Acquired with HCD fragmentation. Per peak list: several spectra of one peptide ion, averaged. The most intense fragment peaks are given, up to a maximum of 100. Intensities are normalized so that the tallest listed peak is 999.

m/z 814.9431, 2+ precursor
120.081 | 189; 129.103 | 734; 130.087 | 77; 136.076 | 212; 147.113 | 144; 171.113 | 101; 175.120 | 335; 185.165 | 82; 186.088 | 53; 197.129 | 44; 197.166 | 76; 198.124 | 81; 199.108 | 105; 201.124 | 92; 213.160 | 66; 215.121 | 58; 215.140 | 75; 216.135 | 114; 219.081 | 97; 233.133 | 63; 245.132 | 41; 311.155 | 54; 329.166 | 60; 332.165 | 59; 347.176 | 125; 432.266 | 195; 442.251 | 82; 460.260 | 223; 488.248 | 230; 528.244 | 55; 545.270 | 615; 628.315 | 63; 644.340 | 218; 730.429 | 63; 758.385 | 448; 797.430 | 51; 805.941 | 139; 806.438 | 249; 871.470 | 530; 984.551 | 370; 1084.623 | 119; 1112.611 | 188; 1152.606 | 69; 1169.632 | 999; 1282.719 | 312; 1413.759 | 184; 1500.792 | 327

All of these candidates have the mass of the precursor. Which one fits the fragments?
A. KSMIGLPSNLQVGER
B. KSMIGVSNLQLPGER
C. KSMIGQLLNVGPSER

Final answer: C, KSMIGQLLNVGPSER. The number of matched b and y ions is 9 for A, 9 for B and 16 for C.

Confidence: high
Peaks accounted for: int IG 171.113, y1 175.120, int GQ 186.088, b2-H2O 198.124, b2-NH3 199.108, b2 216.135, int SM 219.081, int MI 245.132, b3-H2O 329.166, int SMI 332.165, b3 347.176, a4 432.266, b4-H2O 442.251, b4 460.260, y4 488.248, y5-NH3 528.244, y5 545.270, b6-NH3 628.315, y6 644.340, y7 758.385, parent-H2O^2 805.941, parent-NH3^2 806.438, y8 871.470, y9 984.551, b10 1084.623, y10 1112.611, y11-NH3 1152.606, y11 1169.632, y12 1282.719, y13 1413.759, y14 1500.792